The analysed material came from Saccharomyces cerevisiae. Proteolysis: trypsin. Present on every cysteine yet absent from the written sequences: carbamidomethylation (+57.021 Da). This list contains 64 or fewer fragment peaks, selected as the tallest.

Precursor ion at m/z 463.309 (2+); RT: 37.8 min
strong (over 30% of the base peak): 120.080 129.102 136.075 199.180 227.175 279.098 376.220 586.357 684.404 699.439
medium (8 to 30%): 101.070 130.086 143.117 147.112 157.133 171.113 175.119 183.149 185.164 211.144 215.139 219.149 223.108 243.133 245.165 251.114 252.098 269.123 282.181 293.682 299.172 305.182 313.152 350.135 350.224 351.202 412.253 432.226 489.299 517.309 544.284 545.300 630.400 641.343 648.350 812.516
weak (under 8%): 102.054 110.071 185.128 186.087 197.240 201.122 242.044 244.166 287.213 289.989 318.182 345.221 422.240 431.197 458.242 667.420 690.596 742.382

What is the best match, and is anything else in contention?
#1 LIITPIQK | 0.95

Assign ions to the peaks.
147.112  y1
586.357  y5
293.682  y5^2
699.439  y6
350.224  y6^2
812.516  y7
227.175  b2
129.102  y1-18
130.086  y1-17
199.180  a2
101.070  Q immonium

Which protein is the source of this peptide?
Very long-chain fatty acid transport protein (FAT1, P38225), residues 24 to 31.